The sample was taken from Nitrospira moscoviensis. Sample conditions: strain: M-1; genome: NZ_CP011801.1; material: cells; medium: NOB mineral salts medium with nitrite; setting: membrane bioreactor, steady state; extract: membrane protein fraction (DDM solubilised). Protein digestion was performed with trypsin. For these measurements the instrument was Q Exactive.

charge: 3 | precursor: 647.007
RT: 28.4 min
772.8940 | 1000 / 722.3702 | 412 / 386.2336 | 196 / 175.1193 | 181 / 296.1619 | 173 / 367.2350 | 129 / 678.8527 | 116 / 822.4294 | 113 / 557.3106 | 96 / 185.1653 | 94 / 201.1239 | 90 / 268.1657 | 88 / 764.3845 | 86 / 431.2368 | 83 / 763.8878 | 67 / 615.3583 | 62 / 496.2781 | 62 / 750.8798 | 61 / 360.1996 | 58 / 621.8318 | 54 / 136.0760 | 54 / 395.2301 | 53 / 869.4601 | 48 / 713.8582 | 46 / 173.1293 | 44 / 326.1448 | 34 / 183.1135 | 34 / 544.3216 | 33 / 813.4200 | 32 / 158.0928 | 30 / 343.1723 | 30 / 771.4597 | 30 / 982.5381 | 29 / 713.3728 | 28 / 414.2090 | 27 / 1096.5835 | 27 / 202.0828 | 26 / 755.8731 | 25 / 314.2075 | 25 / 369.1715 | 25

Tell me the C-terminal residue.
Arginine, written R.

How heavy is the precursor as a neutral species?
Applying (m/z − 1.00728) × 3 yields 1937.999 Da.

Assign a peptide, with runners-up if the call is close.
[Gln->pyro-Glu]-QALVTSNENLDRALAGQR, 99%

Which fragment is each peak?
175.1193 is y1; 360.1996 is y3; 431.2368 is y4; 544.3216 is y5; 615.3583 is y6; 771.4597 is y7; 386.2336 is y7++; 557.3106 is y10++; 621.8318 is y11++; 678.8527 is y12++; 722.3702 is y13++; 772.8940 is y14++; 822.4294 is y15++; 296.1619 is b3; 395.2301 is b4; 496.2781 is b5; 158.0928 is y1-NH3; 343.1723 is y3-NH3; 414.2090 is y4-NH3; 869.4601 is y8-NH3; 982.5381 is y9-NH3; 1096.5835 is y10-NH3; 713.8582 is y13-NH3++; 763.8878 is y14-H2O++; 764.3845 is y14-NH3++; 813.4200 is y15-H2O++; 268.1657 is a3; 367.2350 is a4; 173.1293 is internal-VT-CO; 183.1135 is internal-VT-H2O; 201.1239 is internal-VT; 202.0828 is internal-SN; 314.2075 is internal-LVT

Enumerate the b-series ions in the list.
b3, b4 and b5.

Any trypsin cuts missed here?
Total missed: 1 (after R12).